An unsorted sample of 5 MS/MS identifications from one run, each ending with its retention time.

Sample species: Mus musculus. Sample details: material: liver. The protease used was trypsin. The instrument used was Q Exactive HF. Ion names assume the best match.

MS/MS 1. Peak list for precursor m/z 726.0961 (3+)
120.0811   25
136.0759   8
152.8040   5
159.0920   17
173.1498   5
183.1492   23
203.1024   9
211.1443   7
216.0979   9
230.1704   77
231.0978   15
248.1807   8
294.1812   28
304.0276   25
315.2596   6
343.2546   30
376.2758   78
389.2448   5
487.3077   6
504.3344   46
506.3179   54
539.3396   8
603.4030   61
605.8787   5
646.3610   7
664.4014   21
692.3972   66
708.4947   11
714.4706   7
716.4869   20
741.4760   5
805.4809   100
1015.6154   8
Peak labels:
376.2758 y1
504.3344 y2
603.4030 y3
716.4869 y4
343.2546 b1
506.3179 b2
692.3972 b3
805.4809 b4
1015.6154 b6
487.3077 y2-NH3
315.2596 a1
664.4014 a3
183.1492 int LP-CO
203.1024 int TE-CO
211.1443 int LP
216.0979 int SQ
231.0978 int TE
136.0759 imm. Y
159.0920 imm. W
230.1704 intact tag
Peptide: (+229.16)-IYWLPLTESQIVQK(+229.16)
P(correct): 99%
Retention time: 104.8 min

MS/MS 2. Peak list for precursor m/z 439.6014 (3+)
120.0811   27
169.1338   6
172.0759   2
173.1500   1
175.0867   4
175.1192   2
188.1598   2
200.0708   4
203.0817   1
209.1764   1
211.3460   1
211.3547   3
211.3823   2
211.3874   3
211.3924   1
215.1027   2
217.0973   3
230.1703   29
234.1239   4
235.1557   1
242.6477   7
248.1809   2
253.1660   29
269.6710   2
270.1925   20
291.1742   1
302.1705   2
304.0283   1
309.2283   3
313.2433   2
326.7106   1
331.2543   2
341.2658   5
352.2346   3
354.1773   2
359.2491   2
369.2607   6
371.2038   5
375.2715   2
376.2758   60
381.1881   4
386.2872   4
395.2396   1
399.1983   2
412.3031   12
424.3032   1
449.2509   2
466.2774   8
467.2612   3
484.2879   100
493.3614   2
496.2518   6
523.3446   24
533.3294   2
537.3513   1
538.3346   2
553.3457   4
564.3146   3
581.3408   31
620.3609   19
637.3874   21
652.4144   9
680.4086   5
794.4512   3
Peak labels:
376.2758 y1
523.3446 y2
637.3874 y3
270.1925 b2
369.2607 b3
484.2879 b4
242.6477 b4++
581.3408 b5
291.1742 b5++
680.4086 b6
794.4512 b7
359.2491 y1-NH3
620.3609 y3-NH3
253.1660 b2-NH3
352.2346 b3-NH3
466.2774 b4-H2O
467.2612 b4-NH3
564.3146 b5-NH3
341.2658 a3
553.3457 a5
652.4144 a6
215.1027 int VD
371.2038 int RVD
120.0811 imm. F
230.1703 intact tag
Peptide: LRVDPVNFK(+229.16)
P(correct): 99%
Retention time: 54.1 min

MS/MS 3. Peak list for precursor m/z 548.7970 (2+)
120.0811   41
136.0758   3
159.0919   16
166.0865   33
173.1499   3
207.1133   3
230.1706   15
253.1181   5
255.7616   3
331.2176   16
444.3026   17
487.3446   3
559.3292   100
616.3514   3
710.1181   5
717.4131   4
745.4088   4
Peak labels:
166.0865 y1
253.1181 y2
331.2176 b1
444.3026 b2
559.3292 b3
745.4088 b4
717.4131 a4
120.0811 imm. F
159.0919 imm. W
230.1706 intact tag
Peptide: (+229.16)-TIDWVSF
P(correct): 99%
Retention time: 105.5 min

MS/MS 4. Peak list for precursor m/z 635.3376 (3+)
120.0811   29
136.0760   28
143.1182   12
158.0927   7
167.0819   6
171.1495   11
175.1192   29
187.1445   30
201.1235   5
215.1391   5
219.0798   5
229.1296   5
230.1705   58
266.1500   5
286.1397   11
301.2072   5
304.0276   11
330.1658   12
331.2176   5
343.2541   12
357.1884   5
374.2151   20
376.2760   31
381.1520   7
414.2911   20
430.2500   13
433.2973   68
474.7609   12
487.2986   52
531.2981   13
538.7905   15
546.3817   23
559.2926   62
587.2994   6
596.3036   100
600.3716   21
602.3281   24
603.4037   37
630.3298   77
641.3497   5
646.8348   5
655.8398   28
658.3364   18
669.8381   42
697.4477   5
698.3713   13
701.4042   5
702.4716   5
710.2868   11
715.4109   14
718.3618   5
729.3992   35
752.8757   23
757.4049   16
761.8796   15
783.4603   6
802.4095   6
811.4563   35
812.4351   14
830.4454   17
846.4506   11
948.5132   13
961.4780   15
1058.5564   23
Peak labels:
175.1192 y1
374.2151 y4
487.2986 y5
602.3281 y6
715.4109 y7
846.4506 y8
961.4780 y9
802.4095 y15++
301.2072 b1
430.2500 b2
559.2926 b3
630.3298 b4
729.3992 b5
830.4454 b6
1058.5564 b8
158.0927 y1-NH3
229.1296 y2-NH3
357.1884 y4-NH3
812.4351 b6-H2O
531.2981 a3
701.4042 a5
286.1397 int DLG
330.1658 int TLD
230.1705 intact tag
Peptide: (+229.16)-AEEAVTLDMLDLGAAR
P(correct): 99%
Retention time: 95.2 min

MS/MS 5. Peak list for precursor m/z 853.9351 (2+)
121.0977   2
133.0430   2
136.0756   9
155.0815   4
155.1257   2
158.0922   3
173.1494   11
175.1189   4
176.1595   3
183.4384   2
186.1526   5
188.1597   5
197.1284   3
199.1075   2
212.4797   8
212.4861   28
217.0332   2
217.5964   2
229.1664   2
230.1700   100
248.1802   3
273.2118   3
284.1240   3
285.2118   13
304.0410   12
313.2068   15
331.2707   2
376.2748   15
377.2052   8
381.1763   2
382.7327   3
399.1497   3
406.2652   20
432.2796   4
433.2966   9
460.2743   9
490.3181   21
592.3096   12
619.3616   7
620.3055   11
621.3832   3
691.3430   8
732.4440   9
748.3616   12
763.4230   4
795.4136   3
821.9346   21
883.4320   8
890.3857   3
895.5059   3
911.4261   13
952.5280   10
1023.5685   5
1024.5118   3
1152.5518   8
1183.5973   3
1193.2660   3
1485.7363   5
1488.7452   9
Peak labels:
376.2748 y1
433.2966 y2
490.3181 y3
619.3616 y4
732.4440 y5
895.5059 y6
952.5280 y7
1023.5685 y8
1183.5973 y9
377.2052 b1
460.2743 b2-CH4SO
620.3055 b3-CH4SO
691.3430 b4-CH4SO
748.3616 b5-CH4SO
911.4261 b6-CH4SO
1024.5118 b7-CH4SO
821.9346 precursor-CH4SO++
133.0430 imm. C(cam)
136.0756 imm. Y
230.1700 intact tag
Peptide: (+229.16)-M(+15.99)FC(+57.02)AGYLEGGK(+229.16)
P(correct): 99%
Retention time: 66.5 min